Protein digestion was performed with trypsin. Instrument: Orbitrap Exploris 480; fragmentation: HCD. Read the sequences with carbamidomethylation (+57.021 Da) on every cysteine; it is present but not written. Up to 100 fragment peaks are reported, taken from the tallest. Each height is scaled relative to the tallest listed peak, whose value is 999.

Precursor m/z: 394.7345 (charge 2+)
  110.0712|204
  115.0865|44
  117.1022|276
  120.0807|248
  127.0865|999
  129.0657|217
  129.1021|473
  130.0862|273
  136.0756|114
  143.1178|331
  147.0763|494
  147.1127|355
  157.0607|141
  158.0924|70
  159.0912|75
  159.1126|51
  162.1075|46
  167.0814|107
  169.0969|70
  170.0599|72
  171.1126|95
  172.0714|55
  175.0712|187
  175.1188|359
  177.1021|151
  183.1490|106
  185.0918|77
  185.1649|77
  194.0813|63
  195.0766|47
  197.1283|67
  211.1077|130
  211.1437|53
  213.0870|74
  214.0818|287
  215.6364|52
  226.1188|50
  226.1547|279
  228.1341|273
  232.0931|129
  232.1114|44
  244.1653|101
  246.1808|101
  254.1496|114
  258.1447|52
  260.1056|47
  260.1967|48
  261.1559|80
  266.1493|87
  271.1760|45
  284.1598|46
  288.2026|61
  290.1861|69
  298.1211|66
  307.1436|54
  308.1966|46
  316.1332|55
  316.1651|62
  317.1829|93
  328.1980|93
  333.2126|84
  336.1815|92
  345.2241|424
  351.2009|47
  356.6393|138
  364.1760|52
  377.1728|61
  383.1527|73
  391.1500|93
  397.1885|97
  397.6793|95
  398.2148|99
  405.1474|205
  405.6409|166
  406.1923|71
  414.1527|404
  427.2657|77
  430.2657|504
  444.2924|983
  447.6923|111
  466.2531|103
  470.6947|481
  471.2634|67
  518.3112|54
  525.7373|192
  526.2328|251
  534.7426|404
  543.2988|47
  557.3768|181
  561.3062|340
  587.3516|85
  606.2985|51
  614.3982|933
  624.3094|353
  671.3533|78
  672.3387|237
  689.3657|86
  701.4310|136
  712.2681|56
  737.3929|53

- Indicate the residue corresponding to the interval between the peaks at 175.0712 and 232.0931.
  The gap is 57.0219, which matches glycine (G), residue mass 57.0215.

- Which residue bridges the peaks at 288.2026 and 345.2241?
  With a residue mass of 57.0215, glycine (G) matches the gap of 57.0215.

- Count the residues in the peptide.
  Residues: 8.

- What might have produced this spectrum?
  SSGIVGIR
Chance of being right: 0.99
Other contenders: none found

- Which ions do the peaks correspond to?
  147.0763 (a_2), 157.0607 (b_2-H2O), 158.0924 (y_1-NH3), 175.0712 (b_2), 175.1188 (y_1), 214.0818 (b_3-H2O), 232.0931 (b_3), 258.1447 (internal-SGI), 271.1760 (y_2-NH3), 288.2026 (y_2), 328.1980 (y_3-NH3), 345.2241 (y_3), 427.2657 (y_4-NH3), 444.2924 (y_4), 557.3768 (y_5), 614.3982 (y_6), 701.4310 (y_7)

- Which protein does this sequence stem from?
  Solute carrier family 38 member 3 (SLC38A3, A0AAA9SJW7), residues 159 to 166.

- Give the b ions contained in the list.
  b2 and b3.

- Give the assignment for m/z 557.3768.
  m/z 557.3768 is due to y_5, that is, the last 5 residues (IVGIR), charge 1+.